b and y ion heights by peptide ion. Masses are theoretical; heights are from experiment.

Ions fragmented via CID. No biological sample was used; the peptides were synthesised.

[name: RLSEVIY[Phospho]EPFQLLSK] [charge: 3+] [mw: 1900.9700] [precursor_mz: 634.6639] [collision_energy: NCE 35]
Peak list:
234.145 17 y2
270.192 2 b2
294.689 1 y5^2+
347.229 11 y3
349.713 8 b6^2+
357.224 8 b3
368.224 1 y6^2+
416.750 94 y7^2+
460.313 20 y4
471.228 42 b7^2+
481.271 12 y8^2+
486.267 15 b4
535.750 72 b8^2+
584.276 15 b9^2+
585.336 64 b5
588.372 33 y5
602.786 58 y9^2+
657.810 10 b10^2+
659.328 22 y10^2+
698.420 57 b6
708.862 3 y11^2+
721.839 17 b11^2+
735.440 11 y6
773.384 4 y12^2+
778.381 37 b12^2+
816.900 2 y13^2+
832.493 100 y7
834.923 76 b13^2+
878.440 25 b14^2+
941.449 29 b7
961.535 20 y8
1070.492 44 b8
1204.565 17 y9

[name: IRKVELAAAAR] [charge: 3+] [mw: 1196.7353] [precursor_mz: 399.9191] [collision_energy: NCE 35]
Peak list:
175.119 20 y1
199.647 2 b3^2+
230.137 3 y5^2+
246.156 9 y2
249.182 5 b4^2+
270.192 15 b2
286.679 5 y6^2+
313.703 8 b5^2+
317.193 28 y3
351.201 1 y7^2+
370.245 38 b6^2+
388.230 80 y4
405.763 11 b7^2+
441.282 9 b8^2+
459.267 100 y5
464.782 6 y9^2+
476.801 5 b9^2+
497.356 12 b4
512.319 5 b10^2+
542.833 18 y10^2+
572.352 33 y6
626.398 17 b5
701.394 5 y7
739.482 4 b6
810.520 1 b7

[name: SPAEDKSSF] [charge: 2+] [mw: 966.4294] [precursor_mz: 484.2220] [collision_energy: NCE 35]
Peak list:
166.086 14 y1
185.092 20 b2
253.118 7 y2
256.129 17 b3
340.150 2 y3
358.167 2 b7^2+
385.172 16 b4
392.180 22 y7^2+
401.682 7 b8^2+
440.706 100 y8^2+
468.245 7 y4
500.199 5 b5
583.272 44 y5
628.294 7 b6
712.315 35 y6
715.326 8 b7
783.352 61 y7
802.358 19 b8
880.405 1 y8

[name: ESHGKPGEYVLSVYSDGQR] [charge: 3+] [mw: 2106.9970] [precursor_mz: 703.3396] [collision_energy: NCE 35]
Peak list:
303.178 1 y2
354.141 2 b3
360.199 10 y3
363.164 1 y6^2+
456.215 1 y8^2+
475.226 15 y4
493.222 3 b9^2+
512.757 3 y9^2+
539.257 2 b5
542.757 22 b10^2+
562.258 40 y5
599.299 51 b11^2+
642.815 26 b12^2+
643.822 6 y11^2+
692.349 47 b13^2+
693.331 29 b7
708.344 2 y12^2+
725.321 100 y6
736.854 2 y13^2+
773.880 31 b14^2+
785.381 4 y14^2+
817.396 17 b15^2+
822.374 1 b8
824.390 22 y7
849.428 2 y15^2+
874.910 13 b16^2+
877.939 7 y16^2+
903.421 4 b17^2+
911.422 52 y8
967.450 8 b18^2+
985.437 2 b9
1024.506 17 y9
1084.506 4 b10
1123.574 1 y10
1197.590 2 b11

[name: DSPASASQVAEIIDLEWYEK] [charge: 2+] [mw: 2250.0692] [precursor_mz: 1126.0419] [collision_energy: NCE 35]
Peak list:
371.156 2 b4
439.219 11 y3
458.188 1 b5
529.225 4 b6
616.257 3 b7
625.298 36 y4
744.316 9 b8
754.341 28 y5
818.417 1 y13^2+
843.384 28 b9
867.425 18 y6
897.451 6 y15^2+
914.421 16 b10
940.967 1 y16^2+
976.486 2 y17^2+
982.452 69 y7
1025.012 100 y18^2+
1043.464 22 b11
1068.528 10 y19^2+
1095.536 59 y8
1156.548 22 b12
1208.620 36 y9
1269.632 28 b13
1337.662 26 y10
1384.659 8 b14
1408.699 59 y11
1497.743 16 b15
1507.768 36 y12
1626.786 19 b16
1635.826 8 y13
1722.859 14 y14
1793.896 5 y15
1812.865 8 b17
1880.928 3 y16
1975.928 3 b18

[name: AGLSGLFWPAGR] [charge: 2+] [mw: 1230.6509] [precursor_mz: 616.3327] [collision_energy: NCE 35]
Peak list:
232.140 2 y2
242.150 2 b3
303.178 2 y3
329.182 5 b4
386.203 5 b5
400.230 100 y4
495.761 6 y9^2+
499.287 23 b6
552.303 6 y10^2+
580.814 2 y11^2+
586.310 78 y5
646.356 29 b7
733.378 87 y6
832.435 49 b8
846.462 13 y7
903.484 22 y8
929.488 2 b9
990.516 14 y9
1000.525 3 b10
1057.547 1 b11

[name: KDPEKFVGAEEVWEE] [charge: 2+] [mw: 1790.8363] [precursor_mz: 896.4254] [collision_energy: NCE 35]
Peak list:
463.182 11 y3
470.225 5 b4
486.761 2 b9^2+
562.251 3 y4
598.320 12 b5
615.804 4 b11^2+
661.817 2 y11^2+
665.338 7 b12^2+
691.293 11 y5
726.338 4 y12^2+
745.388 15 b6
758.378 39 b13^2+
774.864 61 y13^2+
820.336 6 y6
822.899 100 b14^2+
832.378 14 y14^2+
844.456 38 b7
948.395 10 y8
972.515 17 b9
1047.463 11 y9
1101.557 14 b10
1194.531 9 y10
1230.600 13 b11
1322.626 5 y11
1329.668 47 b12
1515.748 9 b13
1548.722 36 y13
1663.749 4 y14

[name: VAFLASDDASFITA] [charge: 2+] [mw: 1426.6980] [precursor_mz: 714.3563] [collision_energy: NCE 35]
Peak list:
304.187 11 y3
451.255 8 y4
502.302 27 b5
538.287 8 y5
589.334 8 b6
609.324 3 y6
704.361 41 b7
724.351 11 y7
819.388 5 b8
839.378 5 y8
890.425 16 b9
926.410 30 y9
977.457 22 b10
1124.526 27 b11
1237.610 100 b12

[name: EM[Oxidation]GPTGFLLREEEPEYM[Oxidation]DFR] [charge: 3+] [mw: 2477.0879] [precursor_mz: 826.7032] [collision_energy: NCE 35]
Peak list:
277.085 3 b2
322.187 20 y2
334.107 2 b3
374.160 1 y5^2+
437.214 7 y3
438.681 1 y6^2+
487.208 66 y7^2+
532.207 3 b5
551.729 11 y8^2+
559.787 2 b10^2+
584.250 8 y4
589.229 2 b6
616.250 6 y9^2+
624.308 7 b11^2+
680.772 16 y10^2+
688.829 5 b12^2+
736.297 25 b7
747.313 14 y5
753.351 36 b13^2+
758.822 23 y11^2+
801.877 14 b14^2+
815.364 24 y12^2+
849.381 2 b8
866.398 3 b15^2+
871.906 26 y13^2+
876.356 6 y6
945.441 20 y14^2+
947.930 9 b16^2+
962.465 2 b9
973.408 100 y7
973.951 82 y15^2+
1021.448 2 b17^2+
1024.475 5 y16^2+
1073.001 10 y17^2+
1078.961 16 b18^2+
1101.512 54 y18^2+
1102.451 45 y8
1118.566 7 b10
1152.495 1 b19^2+
1175.030 6 y19^2+
1231.494 6 y9
1247.609 1 b11
1360.536 5 y10
1376.651 1 b12
1505.694 6 b13

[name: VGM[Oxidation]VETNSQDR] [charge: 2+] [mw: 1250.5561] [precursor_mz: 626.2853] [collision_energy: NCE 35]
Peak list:
290.146 9 y2
304.133 36 b3
403.201 18 b4
418.204 12 y3
425.188 1 y7^2+
474.723 1 y8^2+
505.237 32 y4
532.244 28 b5
548.240 48 y9^2+
576.751 28 y10^2+
619.279 29 y5
633.291 3 b6
720.327 79 y6
747.334 10 b7
834.366 4 b8
849.370 100 y7
948.438 61 y8
962.425 4 b9
1077.452 8 b10
1152.495 2 y10

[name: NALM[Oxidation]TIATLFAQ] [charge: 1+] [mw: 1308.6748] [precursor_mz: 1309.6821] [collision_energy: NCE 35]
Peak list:
446.207 2 b4
478.266 1 y4
579.314 1 y5
650.351 6 y6
660.339 6 b6
731.376 6 b7
763.435 2 y7
832.423 8 b8
864.483 7 y8
945.507 37 b9
1011.518 7 y9
1092.576 59 b10
1124.602 4 y10
1163.613 100 b11